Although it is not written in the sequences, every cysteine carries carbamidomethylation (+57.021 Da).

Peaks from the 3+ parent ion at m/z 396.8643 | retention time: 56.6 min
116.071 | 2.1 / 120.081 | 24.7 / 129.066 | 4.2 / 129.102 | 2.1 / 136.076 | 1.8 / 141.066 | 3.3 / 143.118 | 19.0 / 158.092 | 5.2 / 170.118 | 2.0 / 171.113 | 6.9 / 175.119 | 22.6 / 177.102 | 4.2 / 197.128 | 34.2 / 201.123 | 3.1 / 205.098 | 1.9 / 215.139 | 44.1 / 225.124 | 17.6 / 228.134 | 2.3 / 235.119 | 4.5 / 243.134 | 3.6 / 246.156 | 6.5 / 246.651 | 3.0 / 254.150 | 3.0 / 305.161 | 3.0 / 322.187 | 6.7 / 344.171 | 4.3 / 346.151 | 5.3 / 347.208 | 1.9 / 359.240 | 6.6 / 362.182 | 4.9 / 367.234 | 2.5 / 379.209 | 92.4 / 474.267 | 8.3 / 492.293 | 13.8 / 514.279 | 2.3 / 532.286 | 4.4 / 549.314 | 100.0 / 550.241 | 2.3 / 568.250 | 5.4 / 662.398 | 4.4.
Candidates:
  HPEFGFDIAR (0.99)
Chemical formula: C55H77N15O15
Calculated mass: 1187.5724 Da
Bond coverage: 6 of 9
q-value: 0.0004
Neutral mass: 1187.571 Da
Order taken from the database: H1-P2, E3-G5
Annotated peaks:
116.071 | 2.1 unassigned / 120.081 | 24.7 immonium F / 129.066 | 4.2 unassigned / 129.102 | 2.1 unassigned / 136.076 | 1.8 unassigned / 141.066 | 3.3 unassigned / 143.118 | 19.0 unassigned / 158.092 | 5.2 y1-NH3 / 170.118 | 2.0 unassigned / 171.113 | 6.9 unassigned / 175.119 | 22.6 y1 / 177.102 | 4.2 unassigned / 197.128 | 34.2 unassigned / 201.123 | 3.1 unassigned / 205.098 | 1.9 unassigned / 215.139 | 44.1 unassigned / 225.124 | 17.6 unassigned / 228.134 | 2.3 unassigned / 235.119 | 4.5 b2 / 243.134 | 3.6 unassigned / 246.156 | 6.5 y2 / 246.651 | 3.0 unassigned / 254.150 | 3.0 unassigned / 305.161 | 3.0 unassigned / 322.187 | 6.7 unassigned / 344.171 | 4.3 unassigned / 346.151 | 5.3 b3-H2O / 347.208 | 1.9 unassigned / 359.240 | 6.6 y3 / 362.182 | 4.9 unassigned / 367.234 | 2.5 unassigned / 379.209 | 92.4 unassigned / 474.267 | 8.3 y4 / 492.293 | 13.8 unassigned / 514.279 | 2.3 unassigned / 532.286 | 4.4 unassigned / 549.314 | 100.0 unassigned / 550.241 | 2.3 b5-H2O / 568.250 | 5.4 b5 / 662.398 | 4.4 unassigned.

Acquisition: Peptides were generated by digestion with trypsin. Spectra were acquired by HCD fragmentation; the instrument was Orbitrap Exploris 480.